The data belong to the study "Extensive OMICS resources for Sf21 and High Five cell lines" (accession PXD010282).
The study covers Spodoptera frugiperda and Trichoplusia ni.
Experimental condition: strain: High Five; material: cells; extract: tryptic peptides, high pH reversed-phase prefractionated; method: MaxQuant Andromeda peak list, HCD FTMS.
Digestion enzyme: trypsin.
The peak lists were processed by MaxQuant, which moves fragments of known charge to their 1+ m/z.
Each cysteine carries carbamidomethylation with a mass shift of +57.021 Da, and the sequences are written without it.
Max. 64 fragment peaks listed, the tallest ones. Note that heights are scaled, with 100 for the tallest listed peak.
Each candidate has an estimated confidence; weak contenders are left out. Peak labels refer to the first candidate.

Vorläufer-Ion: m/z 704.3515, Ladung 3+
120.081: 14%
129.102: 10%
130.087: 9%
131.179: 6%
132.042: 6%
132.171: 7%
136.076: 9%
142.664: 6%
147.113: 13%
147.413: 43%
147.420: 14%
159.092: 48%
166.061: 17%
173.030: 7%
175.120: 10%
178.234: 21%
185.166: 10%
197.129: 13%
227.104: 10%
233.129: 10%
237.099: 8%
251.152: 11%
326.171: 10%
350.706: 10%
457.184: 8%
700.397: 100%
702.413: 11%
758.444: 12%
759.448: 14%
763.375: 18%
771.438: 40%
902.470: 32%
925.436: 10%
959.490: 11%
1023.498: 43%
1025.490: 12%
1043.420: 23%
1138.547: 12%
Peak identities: 175.120 is y1 +R; 700.397 is y6; 350.706 is y6 2+; 771.438 is y7 +A; 902.470 is y8 +M; 763.375 is b7; 1023.498 is b9 +PY; 227.104 is internal PE; 326.171 is internal PEV; 136.076 is immonium Y; 159.092 is immonium W
Best hit: RTTM[Oxidation]VGTPYWMAPEVVTR
How sure: probable, 90%
Modifications: oxidation on M4; Molecular formula: C93H147N25O27S2; Monoisotopic mass: 2110.0340 Da; Share of listed intensity explained: 49%; Precursor neutral mass: 2110.033 Da